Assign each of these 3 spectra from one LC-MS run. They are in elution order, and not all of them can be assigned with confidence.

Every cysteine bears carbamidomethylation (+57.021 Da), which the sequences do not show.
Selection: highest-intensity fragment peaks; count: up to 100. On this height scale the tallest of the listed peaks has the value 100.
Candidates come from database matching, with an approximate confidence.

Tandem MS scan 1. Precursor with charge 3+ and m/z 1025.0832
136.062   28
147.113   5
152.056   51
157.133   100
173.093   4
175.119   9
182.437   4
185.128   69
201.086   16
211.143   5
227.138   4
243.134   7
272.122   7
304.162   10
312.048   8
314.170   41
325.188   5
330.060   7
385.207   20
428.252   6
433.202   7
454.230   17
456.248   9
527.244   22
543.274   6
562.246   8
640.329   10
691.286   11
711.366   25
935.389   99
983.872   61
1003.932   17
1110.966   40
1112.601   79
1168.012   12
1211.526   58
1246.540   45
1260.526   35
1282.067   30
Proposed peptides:
1) ALEAASLSQHPPSLCIS[Phospho]DS[Phospho]EEEEEER - weak
2) ALEAASLS[Phospho]QHPPSLCIS[Phospho]DSEEEEEER - very weak
3) ALEAASLSQHPPS[Phospho]LCIS[Phospho]DSEEEEEER - very weak
4) ALEAASLS[Phospho]QHPPSLCISDS[Phospho]EEEEEER - very weak
Precursor neutral mass: 3072.228 Da
Explained peaks for the first candidate: 175.119 is y(1); 304.162 is y(2); 433.202 is y(3); 562.246 is y(4); 691.286 is y(5); 185.128 is b(2); 314.170 is b(3); 385.207 is b(4); 456.248 is b(5); 543.274 is b(6); 157.133 is a(2); 428.252 is a(5); 272.122 is internal EAA

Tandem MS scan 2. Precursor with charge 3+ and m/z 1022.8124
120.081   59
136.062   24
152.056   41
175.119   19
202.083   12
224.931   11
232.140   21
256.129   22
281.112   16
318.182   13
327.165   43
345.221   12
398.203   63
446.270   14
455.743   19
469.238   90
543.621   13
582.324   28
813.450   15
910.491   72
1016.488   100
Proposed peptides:
1) [Acetyl]-AAAAAALSGAGT[Phospho]PPAGGGAGGGGAGGGGSPPGGWAVAR - weak
2) [Acetyl]-AAAAAALSGAGTPPAGGGAGGGGAGGGGS[Phospho]PPGGWAVAR - very weak
3) [Acetyl]-AAAAAALS[Phospho]GAGTPPAGGGAGGGGAGGGGSPPGGWAVAR - very weak
From protein: Forkhead box protein K2 (FOXK2, Q01167)
Protein's organism: Homo sapiens
Precursor neutral mass: 3065.415 Da
Explained peaks for the first candidate: 175.119 is y(1); 345.221 is y(3); 813.450 is y(8); 910.491 is y(9); 455.743 is y(9)(2+); 1016.488 is y(26)(2+); 256.129 is b(3); 327.165 is b(4); 398.203 is b(5); 469.238 is b(6); 582.324 is b(7); 202.083 is internal GGS

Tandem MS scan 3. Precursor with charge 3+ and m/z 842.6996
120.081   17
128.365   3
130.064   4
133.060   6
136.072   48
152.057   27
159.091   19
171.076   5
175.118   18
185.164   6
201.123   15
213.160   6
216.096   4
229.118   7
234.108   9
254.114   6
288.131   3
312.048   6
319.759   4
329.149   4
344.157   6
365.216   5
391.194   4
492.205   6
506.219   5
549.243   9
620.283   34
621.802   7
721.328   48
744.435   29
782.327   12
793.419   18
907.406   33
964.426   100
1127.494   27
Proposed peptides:
1) LVTS[Phospho]PCCIVTSTYGWTANMER - weak
2) LVTSPCCIVTS[Phospho]TYGWTANMER - very weak
3) LVTSPCCIVT[Phospho]STYGWTANMER - very weak
4) LVT[Phospho]SPCCIVTSTYGWTANMER - very weak
From protein: Heat shock protein HSP 90-alpha (HSP90AA1, P07900)
Protein's organism: Homo sapiens
Precursor neutral mass: 2525.077 Da
Explained peaks for the first candidate: 175.118 is y(1); 549.243 is y(4); 620.283 is y(5); 721.328 is y(6); 907.406 is y(7); 964.426 is y(8); 1127.494 is y(9); 213.160 is b(2); 185.164 is a(2); 201.123 is internal VT; 288.131 is internal WT; 159.091 is imm(W)

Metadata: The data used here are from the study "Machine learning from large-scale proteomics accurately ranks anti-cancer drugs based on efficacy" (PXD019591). The origin of the sample is Homo sapiens. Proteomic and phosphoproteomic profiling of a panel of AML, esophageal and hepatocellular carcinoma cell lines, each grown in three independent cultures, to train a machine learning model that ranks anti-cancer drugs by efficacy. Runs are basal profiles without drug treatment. Conditions of this sample: material: cancer cell line. Peptides were generated by digestion with trypsin. Analysis was carried out on Q Exactive Plus.